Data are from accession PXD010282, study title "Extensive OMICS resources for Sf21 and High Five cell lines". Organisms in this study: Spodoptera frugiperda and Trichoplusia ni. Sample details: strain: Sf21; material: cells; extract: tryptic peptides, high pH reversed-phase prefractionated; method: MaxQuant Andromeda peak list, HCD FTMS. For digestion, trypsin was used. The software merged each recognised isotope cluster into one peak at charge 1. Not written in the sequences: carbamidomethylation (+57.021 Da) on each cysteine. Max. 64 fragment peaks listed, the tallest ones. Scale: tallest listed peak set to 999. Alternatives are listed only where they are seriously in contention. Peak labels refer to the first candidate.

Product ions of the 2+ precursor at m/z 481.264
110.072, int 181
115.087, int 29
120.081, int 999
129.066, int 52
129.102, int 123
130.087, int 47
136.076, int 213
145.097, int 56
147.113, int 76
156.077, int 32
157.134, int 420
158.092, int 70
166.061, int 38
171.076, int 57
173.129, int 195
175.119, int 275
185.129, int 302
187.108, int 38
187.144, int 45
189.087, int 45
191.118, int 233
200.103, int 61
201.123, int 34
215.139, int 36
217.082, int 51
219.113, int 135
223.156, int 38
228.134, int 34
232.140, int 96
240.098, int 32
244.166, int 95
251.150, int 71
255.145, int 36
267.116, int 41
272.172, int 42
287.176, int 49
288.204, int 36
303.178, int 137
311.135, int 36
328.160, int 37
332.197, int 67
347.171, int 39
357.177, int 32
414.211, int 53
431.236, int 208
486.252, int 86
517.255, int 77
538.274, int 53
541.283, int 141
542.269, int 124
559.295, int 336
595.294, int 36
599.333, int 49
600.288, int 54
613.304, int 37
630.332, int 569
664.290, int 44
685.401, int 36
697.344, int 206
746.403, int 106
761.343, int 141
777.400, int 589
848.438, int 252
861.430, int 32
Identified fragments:
175.119,y_1 +R
232.140,y_2 +G
303.178,y_3 +A
431.236,y_4 +Q
559.295,y_5 +Q
630.332,y_6 +A
777.400,y_7 +F
848.438,y_8 +A
185.129,b_2 +LA
332.197,b_3 +F
158.092,y_1-NH3
414.211,y_4-NH3
542.269,y_5-NH3
613.304,y_6-NH3
157.134,a_2
129.066,internal AG
191.118,internal AF-CO
200.103,internal AQ
219.113,internal AF
328.160,internal AQQ
347.171,internal FAQ
120.081,F immonium
Putative IDs:
1. LAFAQQAGR: 99%
Mods: none
Chemical formula: C42H68N14O12
Monoisotopic mass: 960.5141 Da
Matched intensity: 64%
Bonds covered: 8 of 8
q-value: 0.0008
Precursor neutral mass: 960.513 Da
Residues the ladder does not order: none